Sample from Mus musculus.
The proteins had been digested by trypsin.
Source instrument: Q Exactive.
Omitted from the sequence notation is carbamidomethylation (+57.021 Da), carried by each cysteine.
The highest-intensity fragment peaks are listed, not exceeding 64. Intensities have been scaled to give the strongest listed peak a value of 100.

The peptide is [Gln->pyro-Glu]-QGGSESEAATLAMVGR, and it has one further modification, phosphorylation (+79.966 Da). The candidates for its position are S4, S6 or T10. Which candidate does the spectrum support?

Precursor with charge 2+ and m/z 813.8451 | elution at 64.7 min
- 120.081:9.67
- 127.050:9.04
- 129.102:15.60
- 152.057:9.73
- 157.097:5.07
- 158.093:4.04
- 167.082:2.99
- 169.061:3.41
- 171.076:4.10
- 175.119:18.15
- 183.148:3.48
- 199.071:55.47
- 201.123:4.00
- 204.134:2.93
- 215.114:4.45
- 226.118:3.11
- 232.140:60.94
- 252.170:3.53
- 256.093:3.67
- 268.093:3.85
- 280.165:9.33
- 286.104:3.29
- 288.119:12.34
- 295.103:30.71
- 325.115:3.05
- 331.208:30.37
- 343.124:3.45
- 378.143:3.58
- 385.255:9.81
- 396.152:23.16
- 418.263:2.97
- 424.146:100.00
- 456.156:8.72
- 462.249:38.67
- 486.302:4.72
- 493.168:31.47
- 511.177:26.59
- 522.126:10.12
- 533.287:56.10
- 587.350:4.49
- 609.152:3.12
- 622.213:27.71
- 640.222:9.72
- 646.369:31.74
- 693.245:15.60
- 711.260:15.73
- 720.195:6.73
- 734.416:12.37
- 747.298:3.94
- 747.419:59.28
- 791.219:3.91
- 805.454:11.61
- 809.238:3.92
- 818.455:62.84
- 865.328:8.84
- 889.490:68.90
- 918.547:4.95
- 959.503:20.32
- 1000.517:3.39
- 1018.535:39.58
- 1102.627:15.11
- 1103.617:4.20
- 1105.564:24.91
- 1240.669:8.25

S4 is the modified position, so the peptide reads [Gln->pyro-Glu]-QGGS[Phospho]ESEAATLAMVGR. Modification at S4 explains b5 at 522.126 and y11 at 1105.564; modification at S6 does not. Ion(s) y7 at 747.419, y8 at 818.455 and y9 at 889.490: match for S4, no match for T10.

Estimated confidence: 99%
Annotation: 129.102 is VG-CO internal, 157.097 is VG internal, 158.093 is y1-NH3, 169.061 is b2, 175.119 is y1, 215.114 is y2-NH3, 232.140 is y2, 288.119 is SEA internal, 295.103 is b4-H3PO4, 331.208 is y3, 424.146 is b5-H3PO4, 462.249 is y4, 511.177 is b6-H3PO4, 522.126 is b5, 533.287 is y5, 609.152 is b6, 640.222 is b7-H3PO4, 646.369 is y6, 711.260 is b8-H3PO4, 720.195 is b7-H2O, 747.419 is y7, 791.219 is b8-H2O, 809.238 is b8, 818.455 is y8, 889.490 is y9, 1000.517 is y10-H2O, 1018.535 is y10, 1105.564 is y11